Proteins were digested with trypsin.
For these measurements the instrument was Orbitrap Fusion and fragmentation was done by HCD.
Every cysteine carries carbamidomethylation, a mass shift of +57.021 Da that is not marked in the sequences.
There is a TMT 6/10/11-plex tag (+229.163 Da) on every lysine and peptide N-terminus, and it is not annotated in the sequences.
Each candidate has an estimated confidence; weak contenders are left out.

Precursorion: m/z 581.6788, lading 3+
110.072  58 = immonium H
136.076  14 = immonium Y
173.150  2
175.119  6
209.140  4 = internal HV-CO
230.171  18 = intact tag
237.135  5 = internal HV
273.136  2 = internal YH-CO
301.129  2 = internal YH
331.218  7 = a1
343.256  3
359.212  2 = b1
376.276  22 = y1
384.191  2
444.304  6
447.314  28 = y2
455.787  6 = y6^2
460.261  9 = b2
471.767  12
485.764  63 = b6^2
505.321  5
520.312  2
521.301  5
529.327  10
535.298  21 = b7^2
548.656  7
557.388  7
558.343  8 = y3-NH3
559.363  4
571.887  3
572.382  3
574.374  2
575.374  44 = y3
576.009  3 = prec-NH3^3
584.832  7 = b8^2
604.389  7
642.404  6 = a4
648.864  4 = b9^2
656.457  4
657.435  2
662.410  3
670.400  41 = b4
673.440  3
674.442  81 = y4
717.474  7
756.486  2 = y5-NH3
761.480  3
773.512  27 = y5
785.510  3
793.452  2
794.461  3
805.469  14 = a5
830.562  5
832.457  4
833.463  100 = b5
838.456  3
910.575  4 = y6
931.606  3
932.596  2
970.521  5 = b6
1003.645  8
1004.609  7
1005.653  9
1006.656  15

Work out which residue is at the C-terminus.
That is lysine (K).

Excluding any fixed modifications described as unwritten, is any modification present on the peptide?
None to report.

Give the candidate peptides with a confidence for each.
ETPLYHVVQAK
Confidence: near certain

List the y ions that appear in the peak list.
y1, y2, y3, y4, y5 and y6.